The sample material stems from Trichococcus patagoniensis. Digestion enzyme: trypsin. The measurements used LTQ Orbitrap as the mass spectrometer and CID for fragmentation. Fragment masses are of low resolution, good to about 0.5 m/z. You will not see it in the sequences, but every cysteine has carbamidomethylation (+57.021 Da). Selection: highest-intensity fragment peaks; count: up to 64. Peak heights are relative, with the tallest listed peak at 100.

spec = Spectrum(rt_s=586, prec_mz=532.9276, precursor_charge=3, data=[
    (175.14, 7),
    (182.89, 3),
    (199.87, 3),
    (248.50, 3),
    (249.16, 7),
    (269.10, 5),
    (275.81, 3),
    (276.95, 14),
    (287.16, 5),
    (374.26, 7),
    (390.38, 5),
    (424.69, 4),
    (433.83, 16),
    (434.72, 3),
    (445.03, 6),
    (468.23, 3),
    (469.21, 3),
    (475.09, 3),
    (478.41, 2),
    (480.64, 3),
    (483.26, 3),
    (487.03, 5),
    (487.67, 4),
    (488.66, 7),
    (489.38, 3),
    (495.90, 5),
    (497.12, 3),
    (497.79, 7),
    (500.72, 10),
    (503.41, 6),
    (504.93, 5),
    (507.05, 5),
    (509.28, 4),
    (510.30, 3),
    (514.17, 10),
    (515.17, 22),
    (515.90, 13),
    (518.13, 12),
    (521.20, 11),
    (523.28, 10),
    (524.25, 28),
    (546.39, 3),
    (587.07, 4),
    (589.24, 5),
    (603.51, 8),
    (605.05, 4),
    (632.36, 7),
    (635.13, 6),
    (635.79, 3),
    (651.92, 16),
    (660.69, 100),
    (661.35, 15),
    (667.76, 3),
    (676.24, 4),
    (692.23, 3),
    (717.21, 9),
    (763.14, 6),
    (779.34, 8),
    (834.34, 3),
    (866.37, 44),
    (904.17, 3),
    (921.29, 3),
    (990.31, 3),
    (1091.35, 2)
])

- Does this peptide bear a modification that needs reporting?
  Nope.

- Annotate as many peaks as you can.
  y1: 175.14
b2: 276.95
y4: 518.13
y10++: 546.39
y5: 589.24
b5: 635.13
y12-H2O++: 651.92
y12++: 660.69
y6: 676.24
y13++: 717.21
b6: 763.14
y8: 834.34
b8: 921.29
y10: 1091.35

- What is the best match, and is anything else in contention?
  YLDNEKSASAQQSR (prob. 99%)

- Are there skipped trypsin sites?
  The sequence shows 1: after K6.